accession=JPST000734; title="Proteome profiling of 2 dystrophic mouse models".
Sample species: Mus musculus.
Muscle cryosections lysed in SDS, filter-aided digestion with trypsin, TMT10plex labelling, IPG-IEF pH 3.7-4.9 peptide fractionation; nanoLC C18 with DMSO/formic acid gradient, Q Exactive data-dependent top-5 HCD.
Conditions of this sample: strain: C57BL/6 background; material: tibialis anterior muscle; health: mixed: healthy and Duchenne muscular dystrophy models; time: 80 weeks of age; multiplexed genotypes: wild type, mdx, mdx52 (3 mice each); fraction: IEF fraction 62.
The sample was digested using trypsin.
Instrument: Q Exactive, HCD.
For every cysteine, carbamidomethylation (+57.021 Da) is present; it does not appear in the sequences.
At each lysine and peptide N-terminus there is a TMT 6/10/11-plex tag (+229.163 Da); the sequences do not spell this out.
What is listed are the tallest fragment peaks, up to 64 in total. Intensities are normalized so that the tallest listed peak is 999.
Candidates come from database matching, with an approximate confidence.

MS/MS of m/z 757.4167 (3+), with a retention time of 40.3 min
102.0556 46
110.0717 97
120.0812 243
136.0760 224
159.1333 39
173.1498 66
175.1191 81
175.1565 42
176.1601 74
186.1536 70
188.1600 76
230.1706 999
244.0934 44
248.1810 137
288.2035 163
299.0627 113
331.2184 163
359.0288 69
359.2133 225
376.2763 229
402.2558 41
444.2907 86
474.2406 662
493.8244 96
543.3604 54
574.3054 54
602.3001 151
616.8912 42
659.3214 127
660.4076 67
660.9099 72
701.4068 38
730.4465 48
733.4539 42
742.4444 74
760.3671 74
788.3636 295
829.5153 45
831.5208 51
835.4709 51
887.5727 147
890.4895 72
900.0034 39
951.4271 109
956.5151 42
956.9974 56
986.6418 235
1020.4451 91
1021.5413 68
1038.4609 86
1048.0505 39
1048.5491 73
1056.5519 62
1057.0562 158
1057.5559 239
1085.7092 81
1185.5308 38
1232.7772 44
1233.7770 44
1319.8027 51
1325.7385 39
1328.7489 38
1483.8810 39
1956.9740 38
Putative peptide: EDQGEYSFVVD[-18.0106]GKK
Estimated confidence: 90%
Modified residues: dehydration on D11
Calculated monoisotopic mass: 2269.2199 Da
Intensity explained: 68%
From protein: Titin (Ttn, A2ASS6)
Location: 2337-2350
Measured neutral mass: 2269.228 Da
Fragment annotation: 102.0556 immonium E, 120.0812 immonium F, 136.0760 immonium Y, 230.1706 whole tag, 244.0934 int(DQ), 331.2184 a1, 359.2133 b1, 376.2763 y1, 444.2907 y4^2+, 474.2406 b2, 493.8244 y5^2+, 543.3604 y6^2+, 574.3054 a3, 602.3001 b3, 616.8912 y7^2+, 659.3214 b4, 660.4076 y8^2+, 660.9099 y8^2+ iso1, 760.3671 a5, 788.3636 b5, 887.5727 y4, 890.4895 y12-NH3^2+, 951.4271 b6, 956.5151 y13^2+, 986.6418 y5, 1020.4451 b7-H2O, 1038.4609 b7, 1085.7092 y6, 1185.5308 b8, 1232.7772 y7, 1233.7770 y7 iso1, 1319.8027 y8